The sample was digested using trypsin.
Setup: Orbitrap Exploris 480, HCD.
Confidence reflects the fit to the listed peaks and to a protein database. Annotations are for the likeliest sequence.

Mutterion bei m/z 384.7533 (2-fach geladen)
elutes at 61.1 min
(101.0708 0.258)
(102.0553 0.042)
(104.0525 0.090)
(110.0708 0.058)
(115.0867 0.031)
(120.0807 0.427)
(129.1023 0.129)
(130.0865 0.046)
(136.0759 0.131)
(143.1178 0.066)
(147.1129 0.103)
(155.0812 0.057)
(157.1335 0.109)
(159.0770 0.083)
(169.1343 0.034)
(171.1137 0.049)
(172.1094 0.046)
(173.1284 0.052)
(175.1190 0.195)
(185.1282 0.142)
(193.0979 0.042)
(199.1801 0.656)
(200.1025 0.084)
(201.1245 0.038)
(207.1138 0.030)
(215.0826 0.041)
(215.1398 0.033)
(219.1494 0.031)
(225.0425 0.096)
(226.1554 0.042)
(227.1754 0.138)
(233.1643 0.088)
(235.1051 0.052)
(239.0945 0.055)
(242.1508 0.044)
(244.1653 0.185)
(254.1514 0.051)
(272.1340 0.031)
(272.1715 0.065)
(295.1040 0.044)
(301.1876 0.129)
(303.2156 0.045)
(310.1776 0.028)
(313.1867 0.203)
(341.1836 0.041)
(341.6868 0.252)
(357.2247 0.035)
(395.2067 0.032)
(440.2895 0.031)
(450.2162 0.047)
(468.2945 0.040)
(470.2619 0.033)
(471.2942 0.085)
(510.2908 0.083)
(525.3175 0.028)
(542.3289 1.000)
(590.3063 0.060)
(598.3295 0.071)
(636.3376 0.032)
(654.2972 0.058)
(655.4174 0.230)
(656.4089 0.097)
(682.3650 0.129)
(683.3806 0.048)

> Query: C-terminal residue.
Lysine (K).

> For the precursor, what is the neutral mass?
Subtract 1.00728 from the m/z and multiply the result by 2: 767.492 Da.

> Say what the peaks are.
147.1129 [y1], 244.1653 [y2], 301.1876 [y3], 471.2942 [y5], 542.3289 [y6], 655.4174 [y7], 227.1754 [b2], 129.1023 [y1-H2O], 130.0865 [y1-NH3], 226.1554 [y2-H2O], 199.1801 [a2], 242.1508 [int. IAG]

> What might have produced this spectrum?
- LIAGIGPK | 99%

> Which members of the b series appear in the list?
b2.

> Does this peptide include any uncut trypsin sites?
None.

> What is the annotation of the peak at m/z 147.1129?
The peak at m/z 147.1129 is y1: the last residue (K), charge 1+.